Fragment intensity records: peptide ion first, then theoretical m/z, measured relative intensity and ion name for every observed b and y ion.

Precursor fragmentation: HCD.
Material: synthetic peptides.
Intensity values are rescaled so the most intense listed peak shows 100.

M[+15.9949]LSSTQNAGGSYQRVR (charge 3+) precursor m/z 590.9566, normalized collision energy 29
175.1190	4	y_1
261.1267	14	b_2
348.1588	3	b_3
361.2088	1	y_5^2
461.7463	4	y_8^2
497.2649	4	y_9^2
554.2863	9	y_10^2
618.3156	11	y_11^2
668.8395	15	y_12^2
712.3555	37	y_13^2
749.3412	1	b_14^2
755.8715	100	y_14^2
778.3400	2	b_7
812.4135	14	y_15^2

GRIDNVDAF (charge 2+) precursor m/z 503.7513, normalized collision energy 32
166.0863	78	y_1
237.1234	16	y_2
442.2408	17	b_4
556.2838	42	b_5
655.3522	15	b_6
770.3792	100	b_7
841.4163	29	b_8

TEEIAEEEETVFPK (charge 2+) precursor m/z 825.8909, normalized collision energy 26
147.1128	4	y_1
231.0975	51	b_2
244.1656	43	y_2
360.1401	94	b_3
391.2340	43	y_3
473.2242	24	b_4
490.3024	5	y_4
544.2613	11	b_5
554.2639	1	y_9^2
591.3501	9	y_5
646.3245	1	y_11^2
673.3039	7	b_6
710.8458	3	y_12^2
720.3926	10	y_6
802.3465	5	b_7
849.4352	23	y_7
931.3891	4	b_8
978.4778	38	y_8
1060.4316	3	b_9
1107.5204	56	y_9
1178.5576	100	y_10
1260.5477	1	b_11
1291.6416	28	y_11
1420.6842	16	y_12

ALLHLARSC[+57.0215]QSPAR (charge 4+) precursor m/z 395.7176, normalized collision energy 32
172.1080	6	y_3^2
175.1190	30	y_1
185.1284	11	b_2
215.6241	1	y_4^2
246.1561	11	y_2
321.1593	1	y_8^3
343.2088	48	y_3
428.2193	60	y_11^3
430.2408	13	y_4
435.2714	5	b_4
465.9140	4	y_12^3
481.2353	3	y_8^2
503.6087	2	y_13^3
511.7818	4	b_9^2
516.7538	43	y_9^2
558.2994	4	y_5
573.2958	100	y_10^2
575.8111	1	b_10^2
619.3271	1	b_11^2
641.8253	31	y_11^2
698.3673	5	y_12^2
718.3301	2	y_6
805.3621	4	y_7

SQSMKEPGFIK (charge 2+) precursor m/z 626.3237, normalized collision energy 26
147.1128	42	y_1
216.0979	66	b_2
260.1969	25	y_2
303.1299	28	b_3
407.2653	4	y_3
409.7422	2	y_7^2
434.1704	7	b_4
464.2867	2	y_4
496.7289	11	b_9^2
518.7784	60	y_9^2
553.2710	2	b_10^2
561.3395	74	y_5
562.2654	5	b_5
582.8077	9	y_10^2
690.3821	29	y_6
691.3079	39	b_6
818.4771	33	y_7
845.3822	8	b_8
949.5176	27	y_8
992.4506	40	b_9
1036.5496	100	y_9
1105.5347	30	b_10

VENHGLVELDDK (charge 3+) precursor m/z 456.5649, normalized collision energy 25
147.1128	34	y_1
229.1183	23	b_2
245.6290	6	y_4^2
262.1397	47	y_2
343.1612	11	b_3
359.6845	6	y_6^2
377.1667	15	y_3
490.2508	36	y_4
513.2667	20	y_9^2
553.7775	11	b_10^2
570.2882	32	y_10^2
619.2933	59	y_5
634.8095	100	y_11^2
650.3256	42	b_6
718.3618	22	y_6
749.3940	16	b_7
878.4366	9	b_8
888.4673	13	y_8

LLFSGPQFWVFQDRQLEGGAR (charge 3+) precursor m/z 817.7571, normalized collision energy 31
175.1190	11	y_1
227.1754	67	b_2
303.1775	2	y_3
360.1990	12	y_4
374.2438	9	b_3
443.7463	4	y_8^2
461.2758	3	b_4
565.2891	6	y_10^2
638.8233	20	y_11^2
688.3575	19	y_12^2
730.3842	4	y_7
781.3972	40	y_13^2
854.9313	36	y_14^2
886.4854	9	y_8
918.9606	8	y_15^2
967.4870	61	y_16^2
995.9977	78	y_17^2
1039.5138	98	y_18^2
1113.0480	100	y_19^2
1169.5900	9	y_20^2

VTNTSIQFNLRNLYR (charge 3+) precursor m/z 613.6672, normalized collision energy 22
175.1190	1	y_1
201.1234	24	b_2
315.1663	2	b_3
416.2140	4	b_4
503.2460	1	b_5
548.3065	4	y_8^2
612.3358	14	y_9^2
668.8779	18	y_10^2
712.3939	29	y_11^2
762.9177	24	y_12^2
819.9391	100	y_13^2
870.4630	29	y_14^2